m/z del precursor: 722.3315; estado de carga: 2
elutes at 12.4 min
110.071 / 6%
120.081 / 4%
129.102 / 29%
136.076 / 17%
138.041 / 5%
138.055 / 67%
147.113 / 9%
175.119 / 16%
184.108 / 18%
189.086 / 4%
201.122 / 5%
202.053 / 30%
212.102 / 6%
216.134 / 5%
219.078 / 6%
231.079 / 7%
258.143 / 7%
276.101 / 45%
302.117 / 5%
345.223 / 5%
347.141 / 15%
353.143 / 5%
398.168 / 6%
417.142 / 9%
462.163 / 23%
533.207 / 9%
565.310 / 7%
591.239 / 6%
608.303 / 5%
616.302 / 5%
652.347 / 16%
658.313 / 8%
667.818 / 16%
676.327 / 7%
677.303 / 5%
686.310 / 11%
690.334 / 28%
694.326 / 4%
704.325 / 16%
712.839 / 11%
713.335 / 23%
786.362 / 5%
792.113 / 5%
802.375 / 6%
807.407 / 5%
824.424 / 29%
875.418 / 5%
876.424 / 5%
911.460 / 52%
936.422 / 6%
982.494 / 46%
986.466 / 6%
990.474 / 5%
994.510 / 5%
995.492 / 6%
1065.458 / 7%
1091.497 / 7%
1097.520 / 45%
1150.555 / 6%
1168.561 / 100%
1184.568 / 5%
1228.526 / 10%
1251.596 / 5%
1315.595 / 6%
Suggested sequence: (cam)-AM(ox)ADASTASGYGIR [85%]
PTMs: carbamidomethylation on the N-terminus and oxidation on M2; Chemical formula: C58H94N18O23S; Monoisotopic mass: 1442.6460 Da; Mass error: +1.7 ppm; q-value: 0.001; Protein match: 15-hydroxyprostaglandin dehydrogenase [NAD(+)] (zgc:56585, A0A2U9B7U9); Location: 164-177; Residues the ladder does not order: T7-A8, G10-Y11, G12-I13
Annotation: 175.119: y1, 345.223: y3, 565.310: y5, 652.347: y6, 824.424: y8, 911.460: y9, 982.494: y10, 1097.520: y11, 1168.561: y12, 1315.595: y13, 658.313: y13++, 276.101: b2, 347.141: b3, 462.163: b4, 533.207: b5, 807.407: y8-NH3, 1150.555: y12-H2O, 1251.596: y13-CH4SO, 212.102: b2-CH4SO, 398.168: b4-CH4SO, 690.334: parent-CH4SO++, 713.335: parent-H2O++, 189.086: int. ST, 219.078: int. M(ox)A, 136.076: imm Y

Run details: This sample is of Scophthalmus maximus origin. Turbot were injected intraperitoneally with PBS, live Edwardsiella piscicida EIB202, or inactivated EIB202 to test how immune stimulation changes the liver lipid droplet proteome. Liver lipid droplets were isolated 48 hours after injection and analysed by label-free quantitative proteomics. Experimental condition: material: liver lipid droplets; time: 48 hours post-injection; treatment: PBS injection (control). Digest: trypsin. Instrument used: Q Exactive HF. Fragmentation used: HCD.